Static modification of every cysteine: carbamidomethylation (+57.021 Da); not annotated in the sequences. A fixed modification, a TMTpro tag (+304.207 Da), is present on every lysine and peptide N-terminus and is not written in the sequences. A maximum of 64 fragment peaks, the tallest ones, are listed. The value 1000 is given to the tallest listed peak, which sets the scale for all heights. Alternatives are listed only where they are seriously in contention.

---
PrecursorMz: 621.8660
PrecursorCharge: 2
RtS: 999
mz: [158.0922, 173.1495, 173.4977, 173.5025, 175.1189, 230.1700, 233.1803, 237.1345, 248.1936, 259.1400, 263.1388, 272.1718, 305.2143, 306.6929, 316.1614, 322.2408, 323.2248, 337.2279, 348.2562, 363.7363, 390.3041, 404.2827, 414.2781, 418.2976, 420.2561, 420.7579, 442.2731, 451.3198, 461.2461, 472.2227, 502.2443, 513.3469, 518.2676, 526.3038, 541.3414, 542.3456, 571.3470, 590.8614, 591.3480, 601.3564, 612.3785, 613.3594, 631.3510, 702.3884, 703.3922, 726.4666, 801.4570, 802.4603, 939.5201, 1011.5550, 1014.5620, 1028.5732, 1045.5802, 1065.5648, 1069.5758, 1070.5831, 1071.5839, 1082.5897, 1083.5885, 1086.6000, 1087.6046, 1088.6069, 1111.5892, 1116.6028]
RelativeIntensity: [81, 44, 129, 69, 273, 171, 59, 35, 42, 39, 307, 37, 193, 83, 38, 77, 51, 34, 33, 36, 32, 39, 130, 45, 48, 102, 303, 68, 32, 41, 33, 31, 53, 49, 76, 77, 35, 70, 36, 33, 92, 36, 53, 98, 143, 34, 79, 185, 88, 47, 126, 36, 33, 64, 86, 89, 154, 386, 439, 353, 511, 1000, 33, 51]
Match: HVALGGAGTR
Estimated confidence: firm
Not ruled out: none
Modifications: only the fixed ones
Molecular formula: C47[13C]7H92N16[15N]2O15
Calculated mass: 1241.7165 Da
Mass error: +0.8 ppm
Share of listed intensity explained: 22%
Bonds covered: 7 of 9
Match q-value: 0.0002
Observed mass: 1241.717 Da
Order not shown by the fragments: A7-T9
Matched peaks: y1 at 175.1189; y5 at 461.2461; y6 at 518.2676; y7 at 631.3510; y8 at 702.3884; y9 at 801.4570; b1 at 442.2731; b2 at 541.3414; b3 at 612.3785; b6^2+ at 420.2561; y1-NH3 at 158.0922; y2-NH3 at 259.1400; y3-NH3 at 316.1614; a1 at 414.2781; a2 at 513.3469; intact tag at 305.2143

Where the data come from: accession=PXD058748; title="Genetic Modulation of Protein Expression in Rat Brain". Material from Rattus norvegicus was analysed. Recorded for this sample: material: whole brain. enzyme=trypsin. MS/MS on Orbitrap Fusion, fragmentation by HCD.